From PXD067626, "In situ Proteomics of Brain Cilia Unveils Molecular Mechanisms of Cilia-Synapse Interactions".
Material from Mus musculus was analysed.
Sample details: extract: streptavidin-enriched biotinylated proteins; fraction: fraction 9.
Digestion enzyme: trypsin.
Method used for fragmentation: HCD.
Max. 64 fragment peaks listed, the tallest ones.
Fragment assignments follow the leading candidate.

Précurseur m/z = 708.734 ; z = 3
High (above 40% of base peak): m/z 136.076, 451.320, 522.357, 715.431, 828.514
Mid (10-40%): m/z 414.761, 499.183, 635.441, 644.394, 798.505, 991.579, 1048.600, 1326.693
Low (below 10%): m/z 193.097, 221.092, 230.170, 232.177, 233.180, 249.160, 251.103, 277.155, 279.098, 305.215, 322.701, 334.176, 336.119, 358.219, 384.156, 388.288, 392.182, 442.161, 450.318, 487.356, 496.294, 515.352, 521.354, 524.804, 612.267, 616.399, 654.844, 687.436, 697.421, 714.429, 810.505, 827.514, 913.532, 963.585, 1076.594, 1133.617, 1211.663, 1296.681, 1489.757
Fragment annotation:
451.320  y1 +K[TMTpro]
522.357  y2 +A
635.441  y3 +L
798.505  y4 +Y
913.532  y5 +D
1076.594  y6 +Y
1133.617  y7 +G
1296.681  y8 +Y
515.352  b2 +[TMTpro]-PL
644.394  b3 +E
715.431  b4 +A
828.514  b5 +L
991.579  b6 +Y
1048.600  b7 +G
1211.663  b8 +Y
1326.693  b9 +D
1489.757  b10 +Y
697.421  b4-H2O
810.505  b5-H2O
487.356  a2
616.399  a3
687.436  a4
963.585  a6
193.097  internal YG-CO
221.092  internal YG
249.160  internal LY-CO
251.103  internal YD-CO
277.155  internal LY
279.098  internal YD
334.176  internal LYG
336.119  internal GYD
384.156  internal YGY
392.182  internal DYL
442.161  internal YDY
499.183  internal YGYD
136.076  immonium Y
305.215  cleaved tag
Best match: [TMTpro]-PLEALYGYDYLAK[TMTpro]
How sure: secure, 99%
Also possible: none in contention
Molecular formula: C89[13C]14H156N16[15N]4O27; Theoretical neutral mass: 2123.1800 Da; Matched intensity: 91%; Bond coverage: 11 of 12; Organism: Mus musculus; Residues the ladder does not order: P1-L2